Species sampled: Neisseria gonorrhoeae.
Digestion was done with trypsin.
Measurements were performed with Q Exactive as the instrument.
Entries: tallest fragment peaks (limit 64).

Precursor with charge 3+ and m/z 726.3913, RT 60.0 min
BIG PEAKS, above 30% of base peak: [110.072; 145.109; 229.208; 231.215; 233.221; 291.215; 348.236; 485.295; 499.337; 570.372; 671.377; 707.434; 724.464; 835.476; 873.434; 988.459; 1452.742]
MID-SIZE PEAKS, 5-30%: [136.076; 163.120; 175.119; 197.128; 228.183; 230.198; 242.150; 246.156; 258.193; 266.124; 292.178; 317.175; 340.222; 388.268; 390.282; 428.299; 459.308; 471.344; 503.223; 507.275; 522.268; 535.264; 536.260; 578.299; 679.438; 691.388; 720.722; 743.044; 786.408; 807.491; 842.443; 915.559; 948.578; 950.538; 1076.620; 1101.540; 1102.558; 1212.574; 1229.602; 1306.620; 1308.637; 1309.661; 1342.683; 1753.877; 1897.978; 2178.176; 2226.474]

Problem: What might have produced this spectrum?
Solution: (+144.10)-ILGAAHQIQLN(+0.98)SDWHGK(+144.10)
Confidence in the match: near certain, 99%
Runners-up: nothing close

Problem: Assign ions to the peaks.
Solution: y11-H2O = 1452.742, b5 = 570.372, y1 = 291.215, y2 = 348.236, b4 = 499.337, b6 = 707.434, imm(H) = 110.072, intact tag = 145.109, y7 = 988.459, y3 = 485.295, y4 = 671.377, y6 = 873.434, b8 = 948.578, y8 = 1101.540, b1 = 258.193, b3 = 428.299, y9-NH3 = 1212.574, a6 = 679.438, y10 = 1342.683, y5 = 786.408, a1 = 230.198, a4 = 471.344, parent-NH3^3 = 720.722, HQ internal = 266.124, QI internal = 242.150, y9 = 1229.602

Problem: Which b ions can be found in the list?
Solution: b1, b3, b4, b5, b6 and b8.